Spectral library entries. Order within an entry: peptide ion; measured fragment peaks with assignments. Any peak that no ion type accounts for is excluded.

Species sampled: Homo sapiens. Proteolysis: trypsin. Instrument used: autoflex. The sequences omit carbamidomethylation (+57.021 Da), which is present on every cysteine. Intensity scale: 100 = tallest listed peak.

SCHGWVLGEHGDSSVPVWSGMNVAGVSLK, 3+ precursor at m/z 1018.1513
347.225 15 y3
503.315 4 y5
574.352 14 y6
624.819 7 y12^2
628.229 10 b5
668.279 8 b12^2
722.880 65 y14^2
746.307 14 b14-18^2
755.316 9 b14^2
787.461 9 y8
795.838 44 b15-18^2
804.846 100 b15^2
840.380 8 b7
902.907 36 b17^2
935.796 10 y27^3
975.525 20 y10
995.946 11 b18^2
1012.156 4 precursor-18^3
1012.482 14 precursor-17^3
1026.447 5 b9
1030.461 7 b19-18^2
1039.475 5 b19^2
1062.562 20 y11
1163.591 5 y23^2
1213.129 4 y24^2
1248.636 14 y12
1306.155 4 y25^2
1444.766 19 y14
Certainty: 99%

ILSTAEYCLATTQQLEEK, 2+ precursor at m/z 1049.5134
397.240 27 b4-18
405.194 23 y3
486.288 20 b5
518.284 28 y4
742.363 28 y12^2
778.394 24 b7
798.368 32 y13-17^2
875.461 20 y7
936.438 47 y16^2
958.492 22 y8-18
992.989 20 y17^2
1047.539 21 y9
1051.507 100 b9
1104.554 20 b10-18
1122.558 37 b10
1160.628 34 y10
Certainty: 99%

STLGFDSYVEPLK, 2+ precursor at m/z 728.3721
284.159 31 b3-18
357.251 8 y3
359.194 7 b4
486.292 14 y4
585.351 9 y5
634.327 20 y11^2
719.357 6 precursor-18^2
730.407 100 y6-18
748.414 8 y6
835.455 37 y7
950.481 41 y8
1097.557 17 y9
1154.572 54 y10
1155.569 63 y10 13C
Certainty: 99%

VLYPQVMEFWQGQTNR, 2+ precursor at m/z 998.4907
376.220 4 b3
456.229 4 internal-PQVM
575.289 12 y5
585.271 7 internal-PQVME
601.329 4 b5
698.327 4 y11^2
700.404 23 b6
703.343 21 y6
802.371 6 y13-17^2
810.878 100 y13^2
831.440 6 b7
883.892 5 y14-17^2
889.430 10 y7
892.418 35 y14^2
948.950 6 y15^2
960.479 12 b8
1107.550 5 b9
1165.556 5 y9
1296.570 9 y10
Certainty: 99%